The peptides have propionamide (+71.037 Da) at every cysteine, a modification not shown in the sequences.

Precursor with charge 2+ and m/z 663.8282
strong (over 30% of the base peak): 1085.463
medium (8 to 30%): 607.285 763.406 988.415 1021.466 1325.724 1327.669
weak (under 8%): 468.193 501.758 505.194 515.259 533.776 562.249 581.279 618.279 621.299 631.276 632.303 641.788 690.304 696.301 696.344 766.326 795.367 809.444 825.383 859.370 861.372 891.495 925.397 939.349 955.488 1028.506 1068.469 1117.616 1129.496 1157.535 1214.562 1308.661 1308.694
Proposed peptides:
- LKPEYDIM[Oxidation]CK - firm, 99%
PTMs: oxidation on M8
Elemental formula: C58H95N13O18S2
Calculated mass: 1325.6359 Da
Share of listed intensity explained: 58%
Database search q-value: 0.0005
Protein's organism: Homo sapiens
Residues whose order the peaks leave open: M8-K10
Peak labels: 468.193: y3; 505.194: int. PEYD; 581.279: y4; 607.285: y9²⁺; 618.279: int. PEYDI; 696.301: y5; 795.367: y6-CH4SO; 859.370: y6; 988.415: y7; 1021.466: y8-CH4SO; 1085.463: y8

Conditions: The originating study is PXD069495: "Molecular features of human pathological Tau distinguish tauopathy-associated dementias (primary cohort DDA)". The sample originates from Homo sapiens. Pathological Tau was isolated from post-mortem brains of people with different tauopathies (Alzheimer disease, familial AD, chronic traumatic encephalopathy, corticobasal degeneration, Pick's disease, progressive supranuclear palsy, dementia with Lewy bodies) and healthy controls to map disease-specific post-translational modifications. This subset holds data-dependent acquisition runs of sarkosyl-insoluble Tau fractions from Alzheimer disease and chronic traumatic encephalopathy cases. Sample conditions: material: cerebral cortex; clinical group: chronic traumatic encephalopathy; extract: sarkosyl-insoluble fraction. The protease here was trypsin. Which instrument? timsTOF Pro.